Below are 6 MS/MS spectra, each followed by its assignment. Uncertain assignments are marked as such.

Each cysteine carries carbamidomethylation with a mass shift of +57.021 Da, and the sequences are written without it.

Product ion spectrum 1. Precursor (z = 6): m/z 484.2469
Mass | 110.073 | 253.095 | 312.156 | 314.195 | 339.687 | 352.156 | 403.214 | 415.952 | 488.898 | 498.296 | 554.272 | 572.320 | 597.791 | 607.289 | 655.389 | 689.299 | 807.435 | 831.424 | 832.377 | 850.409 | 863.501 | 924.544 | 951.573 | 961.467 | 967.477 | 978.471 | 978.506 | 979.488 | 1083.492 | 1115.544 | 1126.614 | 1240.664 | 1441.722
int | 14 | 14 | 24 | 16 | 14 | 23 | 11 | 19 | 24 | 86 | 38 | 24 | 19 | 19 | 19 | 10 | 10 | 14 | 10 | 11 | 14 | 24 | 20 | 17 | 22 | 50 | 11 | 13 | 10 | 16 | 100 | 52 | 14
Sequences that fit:
1) GVRPTVRGTAMNPVDHPHGGGEGRNFGK (prob. 90%)
Intensity explained: 63%
From protein: Large ribosomal subunit protein uL2 (rplB, P60424)
Species: Escherichia coli
Precursor neutral mass: 2899.438 Da
Peak annotations:
339.69,y_6^2+
978.47,y_10
1115.54,y_11 +H
488.90,y_14^3+ +DHP
554.27,y_16^3+ +PV
924.54,b_9
498.30,b_10^2+ +A
1126.61,b_11 +M
1240.66,b_12 +N
961.47,y_10-NH3
597.79,y_12-H2O^2+
253.10,int. DH
312.16,int. PVD
110.07,imm(H)

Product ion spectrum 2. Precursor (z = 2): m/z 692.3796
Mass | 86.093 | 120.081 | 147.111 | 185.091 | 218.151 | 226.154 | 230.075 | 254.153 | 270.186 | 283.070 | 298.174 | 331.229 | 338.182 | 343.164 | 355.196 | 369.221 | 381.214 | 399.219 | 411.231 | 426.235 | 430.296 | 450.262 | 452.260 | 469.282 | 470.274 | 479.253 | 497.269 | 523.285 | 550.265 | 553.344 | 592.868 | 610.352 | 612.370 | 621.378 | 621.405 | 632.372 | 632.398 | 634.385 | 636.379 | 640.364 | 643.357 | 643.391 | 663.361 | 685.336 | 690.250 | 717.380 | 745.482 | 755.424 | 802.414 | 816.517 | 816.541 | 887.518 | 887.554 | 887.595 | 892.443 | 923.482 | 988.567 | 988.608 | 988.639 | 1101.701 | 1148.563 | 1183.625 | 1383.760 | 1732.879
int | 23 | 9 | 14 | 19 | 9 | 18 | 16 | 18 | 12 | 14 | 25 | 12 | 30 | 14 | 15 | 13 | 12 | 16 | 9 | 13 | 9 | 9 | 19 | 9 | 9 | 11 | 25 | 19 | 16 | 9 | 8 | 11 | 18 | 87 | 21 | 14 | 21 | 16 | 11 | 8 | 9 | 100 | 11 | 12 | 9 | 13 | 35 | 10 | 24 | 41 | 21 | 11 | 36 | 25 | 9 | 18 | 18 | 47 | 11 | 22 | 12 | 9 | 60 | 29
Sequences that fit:
1) TT(ph)LTAAITTVLAK (prob. 75%)
2) T(ph)TLTAAITTVLAK (prob. 25%)
Same sequence; the site is what is uncertain.
From protein: Elongation factor Tu (tufA, P0A6N3)
Species: Escherichia coli
Precursor neutral mass: 1382.745 Da
Peak annotations for the first candidate:
147.11,y_1 +K
218.15,y_2 +A
331.23,y_3 +L
430.30,y_4 +V
632.40,y_6 +TT
745.48,y_7 +I
816.52,y_8 +A
887.55,y_9 +A
988.61,y_10 +T
1101.70,y_11 +L
283.07,b_2 +TT(ph)
592.87,y_12-H3PO4^2+
185.09,b_2-H3PO4
298.17,b_3-H3PO4
399.22,b_4-H3PO4
755.42,b_8-H3PO4
643.39,precursor-H3PO4^2+

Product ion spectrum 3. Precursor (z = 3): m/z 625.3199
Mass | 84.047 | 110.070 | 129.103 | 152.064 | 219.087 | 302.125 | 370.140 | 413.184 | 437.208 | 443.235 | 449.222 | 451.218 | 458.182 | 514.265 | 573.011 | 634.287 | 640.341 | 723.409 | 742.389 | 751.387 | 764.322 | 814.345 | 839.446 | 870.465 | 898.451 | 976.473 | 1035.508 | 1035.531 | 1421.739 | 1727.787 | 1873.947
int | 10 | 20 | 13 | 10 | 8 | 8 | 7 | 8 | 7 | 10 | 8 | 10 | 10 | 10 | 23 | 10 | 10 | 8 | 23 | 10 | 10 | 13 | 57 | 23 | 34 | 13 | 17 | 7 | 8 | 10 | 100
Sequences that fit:
1) RFYGVQFHPEVTHTR (prob. 90%)
Intensity explained: 54%
From protein: GMP synthase [glutamine-hydrolyzing] (guaA, P64295)
Species: Escherichia coli
Precursor neutral mass: 1872.938 Da
Peak annotations:
514.27,y_4
742.39,y_6 +EV
839.45,y_7 +P
751.39,b_6
898.45,b_7 +F
1035.51,b_8 +H
449.22,b_3-H2O
1873.95,precursor
110.07,imm(H)

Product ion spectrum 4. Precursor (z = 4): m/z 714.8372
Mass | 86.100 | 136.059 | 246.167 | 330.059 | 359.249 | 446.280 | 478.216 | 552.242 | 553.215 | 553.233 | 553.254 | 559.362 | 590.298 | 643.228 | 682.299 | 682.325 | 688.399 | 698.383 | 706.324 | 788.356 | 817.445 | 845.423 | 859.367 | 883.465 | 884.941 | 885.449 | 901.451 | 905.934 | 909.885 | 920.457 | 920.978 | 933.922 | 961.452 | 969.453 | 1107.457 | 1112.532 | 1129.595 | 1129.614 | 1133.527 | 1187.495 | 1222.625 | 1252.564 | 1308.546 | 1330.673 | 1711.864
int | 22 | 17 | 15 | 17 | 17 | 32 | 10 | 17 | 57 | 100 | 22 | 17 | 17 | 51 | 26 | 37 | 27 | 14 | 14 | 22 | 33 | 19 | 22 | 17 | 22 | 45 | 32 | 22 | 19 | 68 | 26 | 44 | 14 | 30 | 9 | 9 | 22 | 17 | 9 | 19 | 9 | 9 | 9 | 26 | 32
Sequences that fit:
1) GGTPYGATTIAGGDGS(ph)RQPSQEELSIAR (prob. 80%)
2) GGTPYGATTIAGGDGSRQPS(ph)QEELSIAR (prob. 10%)
Same sequence; the site is what is uncertain.
Precursor neutral mass: 2855.320 Da
Peak annotations for the first candidate:
359.25,y_3 +IAR
446.28,y_4 +S
559.36,y_5 +L
688.40,y_6 +E
817.45,y_7 +E
1129.60,y_10 +PSQ
933.92,y_17^2+
969.45,y_18^2+ +A
698.38,y_12-H2O^2+
1711.86,y_16-H3PO4
884.94,y_17-H3PO4^2+
920.46,y_18-H3PO4^2+
788.36,b_9-H2O
901.45,b_10-H2O
86.10,imm(L/I)
885.45,y_17-H3PO4^2+ isotope

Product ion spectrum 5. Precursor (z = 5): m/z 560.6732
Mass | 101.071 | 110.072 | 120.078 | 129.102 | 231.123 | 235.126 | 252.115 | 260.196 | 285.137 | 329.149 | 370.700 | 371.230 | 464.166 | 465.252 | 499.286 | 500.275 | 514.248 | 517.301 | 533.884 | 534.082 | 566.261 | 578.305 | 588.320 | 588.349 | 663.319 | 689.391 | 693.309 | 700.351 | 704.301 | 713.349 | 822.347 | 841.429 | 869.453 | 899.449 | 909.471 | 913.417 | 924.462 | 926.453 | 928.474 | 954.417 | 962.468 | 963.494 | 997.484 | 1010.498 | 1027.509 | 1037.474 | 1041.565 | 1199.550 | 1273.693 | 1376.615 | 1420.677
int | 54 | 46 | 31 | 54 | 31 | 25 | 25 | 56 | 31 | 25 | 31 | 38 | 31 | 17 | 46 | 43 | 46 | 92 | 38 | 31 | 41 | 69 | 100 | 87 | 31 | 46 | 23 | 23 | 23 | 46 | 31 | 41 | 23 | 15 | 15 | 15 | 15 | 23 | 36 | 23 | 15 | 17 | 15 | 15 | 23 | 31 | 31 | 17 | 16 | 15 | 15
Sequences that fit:
1) KHNLPHNSLNFVFHGGSGS(ph)TAQEIK (prob. 45%)
2) KHNLPHNSLNFVFHGGS(ph)GSTAQEIK (prob. 40%)
Same sequence; the site is what is uncertain.
From protein: Fructose-bisphosphate aldolase class 2 (fbaA, P0AB72)
Species: Escherichia coli
Precursor neutral mass: 2798.330 Da
Peak annotations for the first candidate:
260.20,y_2 +IK
517.30,y_4 +QE
689.39,y_6 +TA
913.42,y_8 +GS(ph)
841.43,b_7
928.47,b_8 +S
1041.57,b_9 +L
578.31,b_10^2+ +N
129.10,y_1-H2O
371.23,y_3-H2O
499.29,y_4-H2O
500.28,y_4-NH3
700.35,y_14-H3PO4^2+
963.49,b_18-H2O^2+
329.15,int. AQE
663.32,int. PHNSLN
101.07,imm(Q)
110.07,imm(H)
120.08,imm(F)

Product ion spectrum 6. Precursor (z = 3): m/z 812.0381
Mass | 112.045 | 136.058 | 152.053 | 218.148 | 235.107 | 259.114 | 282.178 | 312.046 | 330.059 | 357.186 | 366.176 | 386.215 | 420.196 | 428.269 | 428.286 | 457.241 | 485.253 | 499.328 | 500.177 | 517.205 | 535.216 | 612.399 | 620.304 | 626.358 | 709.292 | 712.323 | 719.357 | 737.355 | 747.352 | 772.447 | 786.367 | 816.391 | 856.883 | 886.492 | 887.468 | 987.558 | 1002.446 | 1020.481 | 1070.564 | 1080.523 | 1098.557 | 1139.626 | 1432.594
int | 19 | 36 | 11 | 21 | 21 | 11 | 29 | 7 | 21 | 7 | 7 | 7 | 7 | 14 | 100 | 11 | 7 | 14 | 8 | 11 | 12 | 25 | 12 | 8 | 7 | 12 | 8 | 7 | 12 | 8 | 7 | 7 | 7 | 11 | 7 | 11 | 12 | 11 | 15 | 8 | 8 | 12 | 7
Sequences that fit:
1) YAGQDIVSNASCT(ph)TNCLAPLAK (prob. 40%)
2) YAGQDIVSNASCTT(ph)NCLAPLAK (prob. 35%)
3) YAGQDIVSNAS(ph)CTTNCLAPLAK (prob. 5%)
Same sequence; the site is what is uncertain.
From protein: Glyceraldehyde-3-phosphate dehydrogenase A (gapA, P0A9B4)
Species: Escherichia coli
Precursor neutral mass: 2433.092 Da
Peak annotations for the first candidate:
218.15,y_2 +AK
428.29,y_4 +PL
499.33,y_5 +A
612.40,y_6 +L
772.45,y_7 +C
886.49,y_8 +N
235.11,b_2 +YA
420.20,b_4 +GQ
535.22,b_5 +D
1070.56,y_10-H3PO4
517.21,b_5-H2O
816.39,b_8-H2O
1002.45,b_10-NH3

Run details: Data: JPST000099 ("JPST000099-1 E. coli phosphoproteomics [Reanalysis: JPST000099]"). Source species: Escherichia coli. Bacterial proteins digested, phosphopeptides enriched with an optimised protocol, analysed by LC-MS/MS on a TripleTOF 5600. Protein cleavage by trypsin. Which instrument? TripleTOF 5600.